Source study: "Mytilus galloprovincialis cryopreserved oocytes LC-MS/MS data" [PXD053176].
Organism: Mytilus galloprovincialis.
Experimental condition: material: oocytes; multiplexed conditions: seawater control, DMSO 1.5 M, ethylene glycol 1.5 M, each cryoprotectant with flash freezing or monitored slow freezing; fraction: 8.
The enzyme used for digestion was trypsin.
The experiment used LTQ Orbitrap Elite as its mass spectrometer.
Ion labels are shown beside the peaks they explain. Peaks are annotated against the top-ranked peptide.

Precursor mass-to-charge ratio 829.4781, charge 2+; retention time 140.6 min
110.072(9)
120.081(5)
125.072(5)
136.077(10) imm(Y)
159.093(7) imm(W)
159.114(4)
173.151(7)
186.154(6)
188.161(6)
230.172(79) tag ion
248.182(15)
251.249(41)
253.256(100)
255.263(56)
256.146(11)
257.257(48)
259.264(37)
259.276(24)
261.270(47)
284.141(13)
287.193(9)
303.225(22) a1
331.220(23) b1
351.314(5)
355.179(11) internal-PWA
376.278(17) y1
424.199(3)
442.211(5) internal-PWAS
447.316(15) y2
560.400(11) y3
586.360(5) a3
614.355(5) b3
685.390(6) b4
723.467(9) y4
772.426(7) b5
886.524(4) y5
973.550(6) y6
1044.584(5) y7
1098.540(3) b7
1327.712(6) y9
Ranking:
1. [TMT6plex]-TPWASYYLAK[TMT6plex] 0.99
Mods: a TMT 6/10/11-plex tag on the N-terminus and a TMT 6/10/11-plex tag on K10
Monoisotopic mass: 1656.9281 Da
Share of listed intensity explained: 36%
Protein: E3 SUMO-protein ligase RanBP2 (MGAL_10B086143, A0A8B6ERC0)
Position in protein: 683-692
Species: Mytilus galloprovincialis
Stretches of unproven order: P2-W3